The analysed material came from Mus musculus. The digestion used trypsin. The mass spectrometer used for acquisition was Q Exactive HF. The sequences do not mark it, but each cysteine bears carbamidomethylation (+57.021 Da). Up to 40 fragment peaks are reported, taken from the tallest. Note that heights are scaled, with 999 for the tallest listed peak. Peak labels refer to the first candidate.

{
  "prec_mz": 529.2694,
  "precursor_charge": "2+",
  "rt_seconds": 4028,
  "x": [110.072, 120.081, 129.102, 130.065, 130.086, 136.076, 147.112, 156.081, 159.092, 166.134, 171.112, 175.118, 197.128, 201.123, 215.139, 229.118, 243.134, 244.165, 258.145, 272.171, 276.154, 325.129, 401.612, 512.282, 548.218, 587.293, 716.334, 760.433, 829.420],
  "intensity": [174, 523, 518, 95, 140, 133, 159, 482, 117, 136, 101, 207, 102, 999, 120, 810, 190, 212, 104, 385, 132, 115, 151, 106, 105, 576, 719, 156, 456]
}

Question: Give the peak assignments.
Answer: y1 (175.118), y2 (272.171), y4 (587.293), y5 (716.334), y6 (829.420), b2 (229.118), a2 (201.123), int. LE-CO (215.139), int. LE (243.134), Imm-W (159.092)

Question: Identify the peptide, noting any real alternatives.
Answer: DLLEWEPR
Posterior probability: 0.99
Also possible: none found

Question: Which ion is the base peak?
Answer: The peak at m/z 201.123 comes from a2, that is, the first 2 residues (DL), charge 1+, minus CO.

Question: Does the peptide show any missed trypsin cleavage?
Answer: Zero.

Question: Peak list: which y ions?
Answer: y1, y2, y4, y5 and y6.

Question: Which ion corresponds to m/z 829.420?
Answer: What appears at m/z 829.420 is y6, namely the last 6 residues (LEWEPR), charge 1+.